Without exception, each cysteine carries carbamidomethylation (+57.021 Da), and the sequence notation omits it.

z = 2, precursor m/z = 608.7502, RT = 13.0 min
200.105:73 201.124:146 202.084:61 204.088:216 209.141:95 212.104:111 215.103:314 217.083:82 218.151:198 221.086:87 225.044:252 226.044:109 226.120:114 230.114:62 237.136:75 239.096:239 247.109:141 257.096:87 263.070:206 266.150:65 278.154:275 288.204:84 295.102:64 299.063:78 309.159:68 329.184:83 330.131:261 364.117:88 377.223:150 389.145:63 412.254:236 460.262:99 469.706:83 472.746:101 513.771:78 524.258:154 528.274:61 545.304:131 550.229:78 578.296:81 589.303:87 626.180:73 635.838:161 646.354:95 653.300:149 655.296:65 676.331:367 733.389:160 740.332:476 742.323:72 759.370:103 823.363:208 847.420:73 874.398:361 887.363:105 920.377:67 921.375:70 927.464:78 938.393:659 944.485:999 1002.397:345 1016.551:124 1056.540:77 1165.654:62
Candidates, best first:
1) DVDM[+15.9949]SEM[+15.9949]VMK (prob. 98%)
Modifications: oxidation on M4 and oxidation on M7
Molecular formula: C47H81N11O20S3
Calculated monoisotopic mass: 1215.4821 Da
Cleavages seen: 7 of 9
Precursor neutral mass: 1215.486 Da
Annotation: y2 at 278.154; y3 at 377.223; y4 at 524.258; y5 at 653.300; y6 at 740.332; y7 at 887.363; y8 at 1002.397; b2 at 215.103; b3 at 330.131; y4-CH4SO at 460.262; y5-CH4SO at 589.303; y6-CH4SO at 676.331; y8-CH4SO at 938.393; int(M[+15.9949]SE) at 364.117

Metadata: The specimen is from Galleria mellonella. Sample conditions: material: saliva; time: larva; medium: beeswax. The peptides come from proteins digested with trypsin. Acquisition instrument: Q Exactive HF.